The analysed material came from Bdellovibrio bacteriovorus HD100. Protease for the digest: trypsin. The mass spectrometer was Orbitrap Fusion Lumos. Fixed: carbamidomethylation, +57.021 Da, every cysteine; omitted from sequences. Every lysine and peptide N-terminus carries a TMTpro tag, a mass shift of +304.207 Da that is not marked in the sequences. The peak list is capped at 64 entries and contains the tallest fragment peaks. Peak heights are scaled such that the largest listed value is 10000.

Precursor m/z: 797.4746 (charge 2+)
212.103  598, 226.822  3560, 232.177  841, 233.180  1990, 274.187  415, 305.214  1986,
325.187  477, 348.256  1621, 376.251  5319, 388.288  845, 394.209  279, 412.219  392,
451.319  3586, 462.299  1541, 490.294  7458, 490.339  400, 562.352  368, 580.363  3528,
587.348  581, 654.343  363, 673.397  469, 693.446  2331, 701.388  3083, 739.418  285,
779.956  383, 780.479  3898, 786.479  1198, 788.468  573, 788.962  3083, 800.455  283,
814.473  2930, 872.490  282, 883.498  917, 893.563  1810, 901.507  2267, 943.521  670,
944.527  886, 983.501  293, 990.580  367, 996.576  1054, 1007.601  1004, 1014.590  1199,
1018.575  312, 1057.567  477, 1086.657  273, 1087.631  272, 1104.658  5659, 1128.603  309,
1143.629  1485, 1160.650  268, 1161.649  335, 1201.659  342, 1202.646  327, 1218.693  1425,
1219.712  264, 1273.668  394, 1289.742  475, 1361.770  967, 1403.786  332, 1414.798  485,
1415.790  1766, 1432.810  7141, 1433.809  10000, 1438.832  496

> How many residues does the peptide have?
Length: 9 residues.

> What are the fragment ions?
451.319 y1+ +K; 580.363 y2+ +E; 693.446 y3+ +I; 780.479 y4+ +S; 893.563 y5+ +L; 1007.601 y6+ +N; 1104.658 y7+ +P; 1218.693 y8+ +N; 376.251 b1+ +A; 490.294 b2+ +N; 587.348 b3+ +P; 701.388 b4+ +N; 814.473 b5+ +L; 901.507 b6+ +S; 1014.590 b7+ +I; 1143.629 b8+ +E; 562.352 y2-H2O+; 990.580 y6-NH3+; 1086.657 y7-H2O+; 1087.631 y7-NH3+; 883.498 b6-H2O+; 996.576 b7-H2O+; 348.256 a1+; 462.299 a2+; 673.397 a4+; 786.479 a5+; 788.468 precursor-H2O++; 788.962 precursor-NH3++; 212.103 NP internal; 325.187 PNL internal; 412.219 PNLS internal; 654.343 PNLSIE internal; 305.214 tag ion

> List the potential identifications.
ANPNLSIEK (confidence 99%)

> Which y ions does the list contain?
y1, y2, y3, y4, y5, y6, y7 and y8.

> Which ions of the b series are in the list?
b1, b2, b3, b4, b5, b6, b7 and b8.

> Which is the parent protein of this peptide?
EcxA zinc-binding domain-containing protein (Bd3137, Q6MIL8), residues 1511 to 1519.